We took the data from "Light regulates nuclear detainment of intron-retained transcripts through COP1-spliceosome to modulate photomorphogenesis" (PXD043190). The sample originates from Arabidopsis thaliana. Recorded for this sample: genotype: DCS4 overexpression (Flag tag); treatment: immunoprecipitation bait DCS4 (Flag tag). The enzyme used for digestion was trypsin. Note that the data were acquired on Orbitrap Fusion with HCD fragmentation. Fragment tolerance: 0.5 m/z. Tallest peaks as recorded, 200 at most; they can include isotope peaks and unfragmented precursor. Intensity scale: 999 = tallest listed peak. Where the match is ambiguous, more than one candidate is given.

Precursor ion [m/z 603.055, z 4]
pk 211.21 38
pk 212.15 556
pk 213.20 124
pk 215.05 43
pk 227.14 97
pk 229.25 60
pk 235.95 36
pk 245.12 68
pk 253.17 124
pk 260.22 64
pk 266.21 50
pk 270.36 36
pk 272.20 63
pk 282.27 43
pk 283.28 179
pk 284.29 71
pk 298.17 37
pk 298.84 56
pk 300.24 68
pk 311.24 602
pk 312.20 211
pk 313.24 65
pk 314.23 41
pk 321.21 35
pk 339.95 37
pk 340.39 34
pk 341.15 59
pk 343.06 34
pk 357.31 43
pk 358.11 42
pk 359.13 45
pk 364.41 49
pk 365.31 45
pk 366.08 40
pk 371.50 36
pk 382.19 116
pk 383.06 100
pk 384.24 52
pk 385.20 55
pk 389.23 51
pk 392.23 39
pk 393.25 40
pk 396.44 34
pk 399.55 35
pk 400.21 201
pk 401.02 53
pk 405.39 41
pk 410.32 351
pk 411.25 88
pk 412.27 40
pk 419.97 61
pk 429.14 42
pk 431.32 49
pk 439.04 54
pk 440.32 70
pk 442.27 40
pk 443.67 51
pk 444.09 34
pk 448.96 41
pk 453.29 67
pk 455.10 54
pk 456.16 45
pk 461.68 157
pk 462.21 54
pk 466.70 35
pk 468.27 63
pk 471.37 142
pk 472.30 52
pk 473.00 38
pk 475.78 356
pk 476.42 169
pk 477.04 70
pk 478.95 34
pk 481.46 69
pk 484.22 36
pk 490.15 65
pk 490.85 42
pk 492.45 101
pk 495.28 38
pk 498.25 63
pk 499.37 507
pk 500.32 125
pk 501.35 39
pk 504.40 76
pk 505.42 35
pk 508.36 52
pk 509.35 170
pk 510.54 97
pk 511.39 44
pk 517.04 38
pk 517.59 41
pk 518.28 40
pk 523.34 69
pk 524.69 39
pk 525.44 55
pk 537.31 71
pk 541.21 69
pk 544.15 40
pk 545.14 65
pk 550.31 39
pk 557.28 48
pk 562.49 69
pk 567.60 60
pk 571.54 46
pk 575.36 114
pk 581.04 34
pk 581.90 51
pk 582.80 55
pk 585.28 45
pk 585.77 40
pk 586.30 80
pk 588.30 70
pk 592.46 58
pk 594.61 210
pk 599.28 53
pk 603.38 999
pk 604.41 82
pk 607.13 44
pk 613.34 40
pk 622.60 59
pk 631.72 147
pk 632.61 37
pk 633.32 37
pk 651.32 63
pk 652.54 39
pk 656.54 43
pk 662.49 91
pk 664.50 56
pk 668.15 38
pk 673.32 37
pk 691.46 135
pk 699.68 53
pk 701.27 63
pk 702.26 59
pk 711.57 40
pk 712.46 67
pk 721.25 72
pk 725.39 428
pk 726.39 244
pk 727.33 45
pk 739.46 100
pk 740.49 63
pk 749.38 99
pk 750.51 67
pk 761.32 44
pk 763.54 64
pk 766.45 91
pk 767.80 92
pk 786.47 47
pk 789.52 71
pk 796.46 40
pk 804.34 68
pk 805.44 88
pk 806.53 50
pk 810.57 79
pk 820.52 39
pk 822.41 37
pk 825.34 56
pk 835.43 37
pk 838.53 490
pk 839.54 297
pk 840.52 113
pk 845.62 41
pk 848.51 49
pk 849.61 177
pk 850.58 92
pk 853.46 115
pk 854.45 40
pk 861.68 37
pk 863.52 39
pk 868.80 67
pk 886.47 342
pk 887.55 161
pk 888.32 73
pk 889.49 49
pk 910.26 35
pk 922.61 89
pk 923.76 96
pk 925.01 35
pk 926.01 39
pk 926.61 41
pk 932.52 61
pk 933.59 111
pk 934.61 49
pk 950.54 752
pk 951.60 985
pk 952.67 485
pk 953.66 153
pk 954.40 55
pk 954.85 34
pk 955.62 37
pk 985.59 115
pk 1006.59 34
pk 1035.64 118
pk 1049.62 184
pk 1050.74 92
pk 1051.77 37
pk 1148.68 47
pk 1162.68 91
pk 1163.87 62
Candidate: HDFVPELIPNVVVPSDM[Oxidation]DELK - secure, 99%
Mods: oxidation on M17
Bond coverage: 13 of 20
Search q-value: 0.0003
Residues the ladder does not order: H1-D2, P5-E6, P9-N10, D16-M17, D18-K21
Fragment assignments:
- 951.60: b8
- 950.54: y8
- 499.37: b4
- 838.53: b7
- 952.67: b8+i
- 725.39: b6
- 475.78: y8^2
- 839.54: b7+i
- 726.39: b6+i
- 400.21: b3
- 1049.62: y9
- 476.42: b8^2
- 631.72: b11^2
- 471.37: a4
- 500.32: b4+i
- 253.17: b2
- 382.19: b3-H2O
- 853.46: y7
- 933.59: b8-H2O or y8-NH3
- 749.38: y6-NH3
- 1050.74: y9+i
- 766.45: y6
- 1162.68: b10
- 810.57: a7
- 504.40: y4
- 1163.87: b10+i
- 401.02: b3+i
- 1148.68: y10
- 854.45: y7+i
- 505.42: y4+i